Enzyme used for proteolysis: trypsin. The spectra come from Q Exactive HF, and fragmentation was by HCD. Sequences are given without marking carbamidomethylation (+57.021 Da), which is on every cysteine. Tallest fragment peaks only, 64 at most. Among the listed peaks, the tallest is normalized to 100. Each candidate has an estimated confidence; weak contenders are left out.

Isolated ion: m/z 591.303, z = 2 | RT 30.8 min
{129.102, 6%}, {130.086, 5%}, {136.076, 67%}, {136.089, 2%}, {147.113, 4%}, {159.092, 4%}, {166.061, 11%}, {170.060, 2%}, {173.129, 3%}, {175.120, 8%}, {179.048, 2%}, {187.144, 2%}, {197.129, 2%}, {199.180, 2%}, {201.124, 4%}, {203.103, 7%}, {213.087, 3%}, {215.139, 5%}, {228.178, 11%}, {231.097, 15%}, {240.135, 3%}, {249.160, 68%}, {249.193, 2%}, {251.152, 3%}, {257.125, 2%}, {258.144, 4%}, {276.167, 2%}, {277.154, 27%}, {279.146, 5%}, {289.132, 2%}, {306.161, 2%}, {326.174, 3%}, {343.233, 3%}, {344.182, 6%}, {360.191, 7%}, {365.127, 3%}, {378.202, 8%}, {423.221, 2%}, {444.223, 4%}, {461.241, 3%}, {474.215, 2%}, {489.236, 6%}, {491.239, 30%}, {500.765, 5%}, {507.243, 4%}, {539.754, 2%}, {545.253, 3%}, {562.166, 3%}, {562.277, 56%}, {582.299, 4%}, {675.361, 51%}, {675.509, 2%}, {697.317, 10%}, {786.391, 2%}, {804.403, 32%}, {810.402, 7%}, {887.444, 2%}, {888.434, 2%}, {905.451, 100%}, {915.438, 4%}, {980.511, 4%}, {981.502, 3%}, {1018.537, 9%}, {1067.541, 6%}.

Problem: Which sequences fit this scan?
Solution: YLTEIAGQMR
Reliability: almost certain, 99%

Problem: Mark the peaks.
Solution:
- 905.451: y8
- 249.160: a2
- 136.076: imm Y
- 562.277: y5
- 675.361: y6
- 804.403: y7
- 491.239: y4
- 277.154: b2
- 231.097: int(TE)
- 1018.537: y9
- 378.202: b3
- 175.120: y1
- 203.103: int(TE-28)
- 360.191: b3-18
- 489.236: b4-18
- 344.182: int(LTE)
- 215.139: int(LT)
- 500.765: y9-18^2+
- 444.223: y8-18^2+
- 507.243: b4
- 582.299: prec-18^2+
- 326.174: int(LTE-18)
- 545.253: y5-17
- 213.087: int(TE-18)
- 197.129: int(LT-18)
- 786.391: y7-18
- 474.215: y4-17
- 887.444: y8-18
- 306.161: y2
- 257.125: int(AGQ)
- 888.434: y8-17
- 289.132: y2-17
- 187.144: int(LT-28)
Further peaks fit a co-eluting peptide: ISGLIYEETR, charge 2, m/z 590.81; its peaks: b2 201.124, b3 258.144, y2 276.167, y5 697.317, y6 810.402, y8 980.511, y9 1067.541